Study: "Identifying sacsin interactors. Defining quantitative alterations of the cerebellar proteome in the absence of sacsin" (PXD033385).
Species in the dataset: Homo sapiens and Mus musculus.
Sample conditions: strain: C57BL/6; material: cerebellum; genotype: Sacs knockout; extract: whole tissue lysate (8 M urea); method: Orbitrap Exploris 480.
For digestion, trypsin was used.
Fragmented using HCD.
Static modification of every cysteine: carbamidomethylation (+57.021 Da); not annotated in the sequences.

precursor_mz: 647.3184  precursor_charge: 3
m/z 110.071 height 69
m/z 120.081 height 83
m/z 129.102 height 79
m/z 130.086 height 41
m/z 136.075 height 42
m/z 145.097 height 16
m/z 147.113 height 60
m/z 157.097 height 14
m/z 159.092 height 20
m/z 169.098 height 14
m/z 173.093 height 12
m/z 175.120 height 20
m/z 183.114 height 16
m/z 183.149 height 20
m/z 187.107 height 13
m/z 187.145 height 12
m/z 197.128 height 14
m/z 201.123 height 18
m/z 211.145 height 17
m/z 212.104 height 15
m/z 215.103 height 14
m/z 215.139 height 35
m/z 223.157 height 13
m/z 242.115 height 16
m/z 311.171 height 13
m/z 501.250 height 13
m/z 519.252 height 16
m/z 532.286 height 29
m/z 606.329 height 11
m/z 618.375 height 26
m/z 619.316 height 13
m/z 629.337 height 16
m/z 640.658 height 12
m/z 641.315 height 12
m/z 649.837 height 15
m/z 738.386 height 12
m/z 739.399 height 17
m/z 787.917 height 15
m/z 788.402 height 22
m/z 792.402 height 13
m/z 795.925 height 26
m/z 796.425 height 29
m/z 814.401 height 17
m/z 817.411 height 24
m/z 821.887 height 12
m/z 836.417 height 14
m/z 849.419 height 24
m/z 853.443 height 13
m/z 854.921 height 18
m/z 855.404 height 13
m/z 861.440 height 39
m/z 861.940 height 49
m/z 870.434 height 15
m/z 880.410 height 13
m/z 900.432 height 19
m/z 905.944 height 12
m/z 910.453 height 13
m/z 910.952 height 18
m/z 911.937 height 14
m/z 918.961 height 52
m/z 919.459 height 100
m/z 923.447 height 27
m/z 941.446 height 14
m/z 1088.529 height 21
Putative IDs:
1. ELNARPMEVFM[+15.9949]CSVLK (confidence 90%)
Modifications: oxidation on M11
Monoisotopic mass: 1938.9366 Da
Error: -1.6 ppm
Intensity explained: 30%
Cleavages seen: 7 of 15
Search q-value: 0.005
Fragment matches: 120.08 immonium F; 129.10 y1-H2O; 130.09 y1-NH3; 147.11 y1; 215.14 a2; 606.33 y5; 641.32 precursor-H2O+++; 792.40 y13++; 817.41 y14-CH4SO++; 849.42 y14++; 900.43 y7; 905.94 y15++; 923.45 b8-H2O; 941.45 b8